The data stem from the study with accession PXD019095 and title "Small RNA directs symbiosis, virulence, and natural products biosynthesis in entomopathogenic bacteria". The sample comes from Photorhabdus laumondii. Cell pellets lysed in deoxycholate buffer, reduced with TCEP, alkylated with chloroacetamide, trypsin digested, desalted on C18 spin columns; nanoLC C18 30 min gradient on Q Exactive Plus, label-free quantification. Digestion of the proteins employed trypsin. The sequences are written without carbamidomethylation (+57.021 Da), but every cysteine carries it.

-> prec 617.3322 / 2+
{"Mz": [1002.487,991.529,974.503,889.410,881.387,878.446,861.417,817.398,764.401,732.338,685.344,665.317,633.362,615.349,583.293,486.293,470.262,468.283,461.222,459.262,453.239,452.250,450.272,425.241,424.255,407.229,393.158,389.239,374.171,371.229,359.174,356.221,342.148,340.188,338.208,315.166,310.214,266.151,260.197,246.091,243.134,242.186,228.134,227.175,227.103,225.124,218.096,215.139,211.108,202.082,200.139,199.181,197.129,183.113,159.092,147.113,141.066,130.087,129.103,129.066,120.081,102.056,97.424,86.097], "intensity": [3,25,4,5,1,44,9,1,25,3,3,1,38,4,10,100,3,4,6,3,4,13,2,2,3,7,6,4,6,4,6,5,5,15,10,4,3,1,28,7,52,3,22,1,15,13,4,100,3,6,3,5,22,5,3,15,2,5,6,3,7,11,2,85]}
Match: ELLNMFPELK (confident)
Modified residues: none
Formula: C57H92N12O16S
Calculated mass: 1232.6475 Da
Matched intensity: 87%
Taxon: Photorhabdus laumondii
Stretches of unproven order: E1-L2
Peaks accounted for:
147.113: y1
260.197: y2
389.239: y3
486.293: y4
633.362: y5
764.401: y6
878.446: y7
991.529: y8
243.134: b2
356.221: b3
470.262: b4
129.103: y1-H2O
130.087: y1-NH3
242.186: y2-H2O
371.229: y3-H2O
468.283: y4-H2O
615.349: y5-H2O
861.417: y7-NH3
225.124: b2-H2O
338.208: b3-H2O
452.250: b4-H2O
453.239: b4-NH3
583.293: b5-H2O
102.056: a1
215.139: a2
199.181: int(LL-CO)
200.139: int(LN-CO)
218.096: int(NM-CO)
227.103: int(PE)
227.175: int(LL)
228.134: int(LN)
246.091: int(NM)
340.188: int(PEL)
359.174: int(LNM)
374.171: int(FPE)
393.158: int(NMF)
86.097: immonium L/I
120.081: immonium F